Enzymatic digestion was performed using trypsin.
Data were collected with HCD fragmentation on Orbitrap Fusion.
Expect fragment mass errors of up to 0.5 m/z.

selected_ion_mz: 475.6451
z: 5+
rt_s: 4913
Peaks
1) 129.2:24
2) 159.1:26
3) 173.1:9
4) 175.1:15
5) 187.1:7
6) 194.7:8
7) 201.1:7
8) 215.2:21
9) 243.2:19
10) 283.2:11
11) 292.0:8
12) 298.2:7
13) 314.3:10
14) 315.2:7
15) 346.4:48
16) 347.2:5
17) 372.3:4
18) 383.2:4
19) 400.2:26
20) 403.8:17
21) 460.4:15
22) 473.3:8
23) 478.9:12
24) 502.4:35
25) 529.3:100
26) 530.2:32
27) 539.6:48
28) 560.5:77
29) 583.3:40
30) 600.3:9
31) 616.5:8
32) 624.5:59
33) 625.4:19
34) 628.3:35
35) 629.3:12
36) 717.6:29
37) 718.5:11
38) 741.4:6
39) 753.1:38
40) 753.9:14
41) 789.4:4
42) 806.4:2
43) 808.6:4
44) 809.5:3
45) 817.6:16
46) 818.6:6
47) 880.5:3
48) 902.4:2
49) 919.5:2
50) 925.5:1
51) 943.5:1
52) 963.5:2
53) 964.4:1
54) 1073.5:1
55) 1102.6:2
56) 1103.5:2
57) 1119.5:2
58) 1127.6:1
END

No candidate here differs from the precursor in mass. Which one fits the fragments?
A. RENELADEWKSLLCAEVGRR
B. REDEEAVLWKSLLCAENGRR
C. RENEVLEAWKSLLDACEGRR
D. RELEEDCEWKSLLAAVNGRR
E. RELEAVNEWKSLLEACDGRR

Result: C, RENEVLEAWKSLLDACEGRR.

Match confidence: 99%
Assignments: 129.2: a1+ | 159.1: Imm-W | 175.1: y1+ | 194.7: y3++ | 314.3: y2-NH3+ | 346.4: y6++ | 372.3: a3+ | 383.2: b3-NH3+ | 400.2: b3+ | 403.8: y7++ | 460.4: y8++ | 478.9: y12+++ | 502.4: y13+++ | 529.3: b4+ | 530.2: b4+ iso1 | 560.5: y10++ | 583.3: y15+++ | 600.3: a5+ | 624.5: y11++ | 628.3: b5+ or b10++ | 717.6: y12++ | 741.4: b6+ | 753.1: y13++ | 789.4: y7-NH3+ | 806.4: y7+ | 808.6: y14-H2O++ | 817.6: y14++ | 902.4: y8-NH3+ | 919.5: y8+ | 1102.6: y10-NH3+ | 1103.5: y10-NH3+ iso1 | 1119.5: y10+ | 1127.6: b9+